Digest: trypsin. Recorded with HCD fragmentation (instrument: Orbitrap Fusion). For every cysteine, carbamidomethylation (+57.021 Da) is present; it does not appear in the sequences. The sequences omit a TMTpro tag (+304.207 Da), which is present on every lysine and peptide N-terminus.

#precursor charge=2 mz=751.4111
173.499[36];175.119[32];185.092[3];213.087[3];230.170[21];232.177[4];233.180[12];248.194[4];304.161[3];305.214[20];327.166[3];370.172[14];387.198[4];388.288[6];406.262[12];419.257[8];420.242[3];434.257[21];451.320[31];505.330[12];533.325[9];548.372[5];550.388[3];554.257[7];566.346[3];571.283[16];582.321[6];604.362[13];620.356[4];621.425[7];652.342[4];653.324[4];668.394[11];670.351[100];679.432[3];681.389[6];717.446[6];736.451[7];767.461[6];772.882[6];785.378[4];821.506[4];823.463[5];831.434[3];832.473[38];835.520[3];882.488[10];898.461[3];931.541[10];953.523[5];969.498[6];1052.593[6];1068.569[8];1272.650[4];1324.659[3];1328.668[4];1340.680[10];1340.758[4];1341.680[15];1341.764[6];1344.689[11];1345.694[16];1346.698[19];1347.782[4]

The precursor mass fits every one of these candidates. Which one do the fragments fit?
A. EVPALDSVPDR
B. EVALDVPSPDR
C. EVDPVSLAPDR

B

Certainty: 99%
Identified fragments: 175.12 (y(1)), 185.09 (internal-PS), 213.09 (internal-PD), 305.21 (cleaved tag), 327.17 (y(6)-NH3^2+), 370.17 (y(3)-NH3), 387.20 (y(3)), 406.26 (a(1)), 434.26 (b(1)), 505.33 (a(2)), 533.33 (b(2)), 554.26 (y(5)-NH3), 571.28 (y(5)), 604.36 (b(3)), 652.34 (y(6)-H2O), 653.32 (y(6)-NH3), 670.35 (y(6)), 717.45 (b(4)), 785.38 (y(7)), 832.47 (b(5)), 898.46 (y(8)), 931.54 (b(6)), 969.50 (y(9)), 1068.57 (y(10))